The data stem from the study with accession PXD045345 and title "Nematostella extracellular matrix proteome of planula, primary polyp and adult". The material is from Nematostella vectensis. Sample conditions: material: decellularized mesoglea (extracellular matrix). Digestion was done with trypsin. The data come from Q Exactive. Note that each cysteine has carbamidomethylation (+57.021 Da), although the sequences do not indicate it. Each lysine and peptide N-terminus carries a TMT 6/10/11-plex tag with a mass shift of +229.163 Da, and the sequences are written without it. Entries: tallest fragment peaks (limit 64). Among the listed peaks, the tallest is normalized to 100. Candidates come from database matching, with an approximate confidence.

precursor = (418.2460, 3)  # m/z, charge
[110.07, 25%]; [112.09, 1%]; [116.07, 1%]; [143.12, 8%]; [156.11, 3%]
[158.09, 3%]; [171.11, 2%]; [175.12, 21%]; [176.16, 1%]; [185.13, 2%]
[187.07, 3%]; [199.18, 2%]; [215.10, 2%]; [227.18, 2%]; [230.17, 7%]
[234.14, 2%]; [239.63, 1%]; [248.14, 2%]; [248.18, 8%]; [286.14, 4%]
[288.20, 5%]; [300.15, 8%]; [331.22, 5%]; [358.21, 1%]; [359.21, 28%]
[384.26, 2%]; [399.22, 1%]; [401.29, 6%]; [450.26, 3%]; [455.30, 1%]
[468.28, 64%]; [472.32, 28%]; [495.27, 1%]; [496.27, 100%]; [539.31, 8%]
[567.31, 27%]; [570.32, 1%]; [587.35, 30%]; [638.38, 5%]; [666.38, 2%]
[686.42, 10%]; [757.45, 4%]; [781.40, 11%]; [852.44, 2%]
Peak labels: 175.12 -> y(1) +R; 288.20 -> y(2) +I; 401.29 -> y(3) +L; 472.32 -> y(4) +A; 587.35 -> y(5) +D; 686.42 -> y(6) +V; 757.45 -> y(7) +A; 359.21 -> b(1) +E; 496.27 -> b(2) +H; 567.31 -> b(3) +A; 666.38 -> b(4) +V; 781.40 -> b(5) +D; 852.44 -> b(6) +A; 158.09 -> y(1)-NH3; 384.26 -> y(3)-NH3; 455.30 -> y(4)-NH3; 570.32 -> y(5)-NH3; 239.63 -> b(2)-H2O^2+; 331.22 -> a(1); 468.28 -> a(2); 539.31 -> a(3); 638.38 -> a(4); 143.12 -> int. AV-CO; 171.11 -> int. AV; 185.13 -> int. AL; 187.07 -> int. DA; 199.18 -> int. LI-CO; 215.10 -> int. VD; 227.18 -> int. LI; 286.14 -> int. AVD; 300.15 -> int. DAL; 399.22 -> int. VDAL; 110.07 -> imm. H; 112.09 -> imm. R-NH3; 230.17 -> cleaved tag
Suggested sequence: EHAVDALIR, 0.99
Modified residues: only the fixed ones; Molecular formula: C52[13C]4H94N15[15N]O16; Theoretical neutral mass: 1251.7138 Da; Precursor error: +1.9 ppm; Explained intensity: 95%; Taxon: Nematostella vectensis; Neutral mass: 1251.716 Da; Residues the ladder does not order: none